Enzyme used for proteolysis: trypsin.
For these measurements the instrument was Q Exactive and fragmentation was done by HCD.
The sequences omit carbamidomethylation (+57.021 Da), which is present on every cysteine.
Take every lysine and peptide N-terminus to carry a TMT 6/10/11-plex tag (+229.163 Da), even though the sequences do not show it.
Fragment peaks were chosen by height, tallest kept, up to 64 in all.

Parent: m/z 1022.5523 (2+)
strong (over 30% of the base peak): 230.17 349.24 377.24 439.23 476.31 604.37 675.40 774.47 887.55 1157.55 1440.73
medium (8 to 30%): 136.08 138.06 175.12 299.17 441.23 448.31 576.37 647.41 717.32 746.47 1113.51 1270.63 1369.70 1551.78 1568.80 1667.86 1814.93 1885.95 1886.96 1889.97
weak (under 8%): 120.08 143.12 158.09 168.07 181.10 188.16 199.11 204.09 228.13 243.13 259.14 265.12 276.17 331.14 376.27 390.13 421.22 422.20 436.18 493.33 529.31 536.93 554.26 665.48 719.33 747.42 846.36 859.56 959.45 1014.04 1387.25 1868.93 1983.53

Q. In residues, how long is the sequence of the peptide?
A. A total of 15 residues.

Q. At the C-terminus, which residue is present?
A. Arginine [R].

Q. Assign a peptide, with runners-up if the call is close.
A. FVQAVIPTIEYDYTR (almost certain, 99%)

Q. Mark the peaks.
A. 120.08 -> imm(F), 136.08 -> imm(Y), 158.09 -> y1-NH3, 175.12 -> y1, 181.10 -> int. PT-H2O, 199.11 -> int. PT, 228.13 -> int. VQ, 230.17 -> cleaved tag, 243.13 -> int. IE, 259.14 -> y2-NH3, 265.12 -> int. YT, 276.17 -> y2, 299.17 -> int. VQA, 349.24 -> a1, 377.24 -> b1, 421.22 -> y3-H2O, 422.20 -> y3-NH3, 439.23 -> y3, 441.23 -> int. PTIE, 448.31 -> a2, 476.31 -> b2, 554.26 -> y4, 576.37 -> a3, 604.37 -> b3, 647.41 -> a4, 675.40 -> b4, 717.32 -> y5, 719.33 -> int. PTIEYD, 746.47 -> a5, 774.47 -> b5, 846.36 -> y6, 859.56 -> a6, 887.55 -> b6, 959.45 -> y7, 1014.04 -> prec-NH3++, 1157.55 -> y9, 1270.63 -> y10, 1369.70 -> y11, 1440.73 -> y12, 1551.78 -> y13-NH3, 1568.80 -> y13, 1667.86 -> y14

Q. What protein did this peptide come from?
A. Ubiquitin-like-conjugating enzyme ATG3 (ATG3, Q9NT62), residues 296 to 310.

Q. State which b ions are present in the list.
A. b1, b2, b3, b4, b5 and b6.

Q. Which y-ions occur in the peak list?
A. y1, y2, y3, y4, y5, y6, y7, y9, y10, y11, y12, y13 and y14.

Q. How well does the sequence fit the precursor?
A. Compared with the calculated m/z (1022.5513), the error amounts to +1.0 ppm.